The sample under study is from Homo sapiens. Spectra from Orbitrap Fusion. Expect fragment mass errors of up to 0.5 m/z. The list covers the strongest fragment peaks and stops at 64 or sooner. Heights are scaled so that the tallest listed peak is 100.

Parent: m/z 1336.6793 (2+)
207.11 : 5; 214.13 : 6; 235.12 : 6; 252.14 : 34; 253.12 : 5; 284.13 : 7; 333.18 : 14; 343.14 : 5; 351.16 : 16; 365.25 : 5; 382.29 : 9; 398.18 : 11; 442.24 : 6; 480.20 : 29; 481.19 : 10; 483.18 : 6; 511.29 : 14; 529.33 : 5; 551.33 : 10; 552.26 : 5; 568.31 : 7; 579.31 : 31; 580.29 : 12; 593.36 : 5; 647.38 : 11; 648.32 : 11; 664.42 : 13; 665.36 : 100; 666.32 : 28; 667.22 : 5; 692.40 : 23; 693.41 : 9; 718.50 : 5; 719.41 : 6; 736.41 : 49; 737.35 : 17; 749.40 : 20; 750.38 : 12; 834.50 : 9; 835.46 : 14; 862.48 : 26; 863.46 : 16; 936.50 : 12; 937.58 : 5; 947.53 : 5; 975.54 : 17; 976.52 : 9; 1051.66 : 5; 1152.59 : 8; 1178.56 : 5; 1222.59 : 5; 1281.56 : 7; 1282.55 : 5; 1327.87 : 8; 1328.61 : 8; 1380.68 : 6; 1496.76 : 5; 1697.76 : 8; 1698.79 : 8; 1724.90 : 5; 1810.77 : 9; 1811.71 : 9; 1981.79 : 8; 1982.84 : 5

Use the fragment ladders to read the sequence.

Precursor m/z 1336.6793, charge 2+, neutral mass 2671.344 Da.

For the y series, read from the C-terminus and start from water plus a proton (19.018):
y(n) 382.29: +363.27 = an unread stretch
y(n) 511.29: +129.00 = E
y(n) 568.31: +57.02 = G
y(n) 665.36: +97.05 = P
y(n) 736.41: +71.05 = A
y(n) 835.46: +99.05 = V
y(n) 936.50: +101.04 = T
y(n) 1051.66: +115.16 = D
y(n) 1152.59: +100.93 = T
y(n) 1281.56: +128.97 = E
y(n) 1380.68: +99.12 = V
y(n) 1697.76: +317.08 = a gap that fits M + W (order open)
y(n) 1810.77: +113.01 = L/I
Between the last y ion and the whole peptide (MH+): 861.58 = an unread stretch

We read the b series from the N-terminus, starting from a proton (1.007):
b2 252.14: +251.13 = a gap that fits H + N (order open)
b3 351.16: +99.02 = V
b4 480.20: +129.04 = E
b5 579.31: +99.11 = V
b6 692.40: +113.09 = L/I
b7 749.40: +57.00 = G
b8 862.48: +113.08 = L/I
b9 975.54: +113.06 = L/I

These singly charged ions give only part of the sequence: {251.13}VEVLGLL{317.08}VETDTVAPGE{363.27}. Mass does not tell L from I, so L stands for either.

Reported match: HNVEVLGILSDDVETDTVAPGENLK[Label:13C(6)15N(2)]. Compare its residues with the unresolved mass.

Gap 251.13 -> HN (251.102)
Gap 317.08 -> SDD (317.086)
Gap 363.27 -> NLK[Label:13C(6)15N(2)] (363.236)
Total: 2671.343 Da calculated, 2671.344 Da from the precursor.

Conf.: high
Fragment matches: 235.12: b2-17 | 252.14: b2 | 333.18: b3-18 | 351.16: b3 | 365.25: y3-17 | 382.29: y3 | 480.20: b4 | 481.19: b4 iso1 | 511.29: y4 | 551.33: a5 or y5-17 | 568.31: y5 | 579.31: b5 | 580.29: b5 iso1 | 647.38: y6-18 | 648.32: y6-17 | 664.42: a6 | 665.36: y6 | 666.32: y6 iso1 | 692.40: b6 | 693.41: b6 iso1 | 718.50: y7-18 | 719.41: y7-17 | 736.41: y7 | 737.35: y7 iso1 | 749.40: b7 | 750.38: b7 iso1 | 834.50: a8 | 835.46: y8 | 862.48: b8 | 863.46: b8 iso1 | 936.50: y9 | 937.58: y9 iso1 | 947.53: a9 | 975.54: b9 | 976.52: b9 iso1 | 1051.66: y10 | 1152.59: y11 | 1281.56: y12 | 1282.55: y12 iso1 | 1327.87: prec-18^2+ | 1380.68: y13 | 1697.76: y16 | 1698.79: y16 iso1 | 1810.77: y17 | 1811.71: y17 iso1